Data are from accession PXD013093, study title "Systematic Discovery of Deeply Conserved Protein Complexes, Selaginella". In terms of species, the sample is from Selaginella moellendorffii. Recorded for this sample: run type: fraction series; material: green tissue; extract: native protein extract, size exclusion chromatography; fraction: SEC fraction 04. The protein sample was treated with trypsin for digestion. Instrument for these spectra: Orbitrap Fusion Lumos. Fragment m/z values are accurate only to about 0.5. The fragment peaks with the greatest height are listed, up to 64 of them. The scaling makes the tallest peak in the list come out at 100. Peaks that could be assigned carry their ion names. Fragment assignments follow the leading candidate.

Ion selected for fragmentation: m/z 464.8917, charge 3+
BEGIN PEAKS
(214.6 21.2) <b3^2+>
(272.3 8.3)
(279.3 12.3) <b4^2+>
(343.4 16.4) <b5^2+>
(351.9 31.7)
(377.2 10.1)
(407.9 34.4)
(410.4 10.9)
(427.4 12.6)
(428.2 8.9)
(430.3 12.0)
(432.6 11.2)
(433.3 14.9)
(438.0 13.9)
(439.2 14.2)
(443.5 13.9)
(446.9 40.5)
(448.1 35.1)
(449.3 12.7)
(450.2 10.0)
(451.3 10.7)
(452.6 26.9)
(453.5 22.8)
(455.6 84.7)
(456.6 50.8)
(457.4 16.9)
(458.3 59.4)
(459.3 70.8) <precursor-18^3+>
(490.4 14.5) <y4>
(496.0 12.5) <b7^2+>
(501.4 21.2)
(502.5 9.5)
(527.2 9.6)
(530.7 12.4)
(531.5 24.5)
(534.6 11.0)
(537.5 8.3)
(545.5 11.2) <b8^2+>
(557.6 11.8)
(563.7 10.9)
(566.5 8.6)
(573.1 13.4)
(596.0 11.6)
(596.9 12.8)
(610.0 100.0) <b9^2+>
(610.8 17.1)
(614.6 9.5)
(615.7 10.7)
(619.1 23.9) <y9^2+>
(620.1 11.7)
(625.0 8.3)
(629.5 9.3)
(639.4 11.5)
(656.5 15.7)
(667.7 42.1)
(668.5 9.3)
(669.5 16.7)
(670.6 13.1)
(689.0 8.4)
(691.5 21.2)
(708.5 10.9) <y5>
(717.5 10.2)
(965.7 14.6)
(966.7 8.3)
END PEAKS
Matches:
1. RRDEQW[Dioxidation]SVER, probability 0.90
Modified residues: dioxidation on W6; Elemental formula: C56H89N21O21; Error: -0.7 ppm; Matched intensity: 23%; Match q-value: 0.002; Measured neutral mass: 1391.653 Da; Order taken from the database: R2-D3